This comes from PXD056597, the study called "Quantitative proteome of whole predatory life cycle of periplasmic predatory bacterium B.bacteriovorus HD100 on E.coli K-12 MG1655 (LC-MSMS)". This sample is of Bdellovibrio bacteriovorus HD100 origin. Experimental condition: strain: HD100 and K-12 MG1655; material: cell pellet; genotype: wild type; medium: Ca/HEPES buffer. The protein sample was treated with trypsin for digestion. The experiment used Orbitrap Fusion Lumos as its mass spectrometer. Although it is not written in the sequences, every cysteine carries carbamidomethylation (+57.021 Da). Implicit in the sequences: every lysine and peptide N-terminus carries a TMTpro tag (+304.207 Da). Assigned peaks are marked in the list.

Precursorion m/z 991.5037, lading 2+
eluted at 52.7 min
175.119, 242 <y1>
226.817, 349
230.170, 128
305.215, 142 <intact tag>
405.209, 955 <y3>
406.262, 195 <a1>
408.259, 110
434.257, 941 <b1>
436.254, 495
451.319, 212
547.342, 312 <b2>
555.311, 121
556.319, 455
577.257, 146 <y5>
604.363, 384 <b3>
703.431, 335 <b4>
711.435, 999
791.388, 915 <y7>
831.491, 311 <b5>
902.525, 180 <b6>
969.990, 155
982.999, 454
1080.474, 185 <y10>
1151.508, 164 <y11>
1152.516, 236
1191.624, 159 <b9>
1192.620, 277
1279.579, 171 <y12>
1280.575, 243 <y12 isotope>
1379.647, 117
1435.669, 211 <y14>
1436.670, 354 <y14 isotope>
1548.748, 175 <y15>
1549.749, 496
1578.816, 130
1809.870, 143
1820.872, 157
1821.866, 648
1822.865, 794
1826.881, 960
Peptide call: ELGVQASSDTIGDTER, 99%
Error: +0.2 ppm
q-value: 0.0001
Observed mass: 1980.993 Da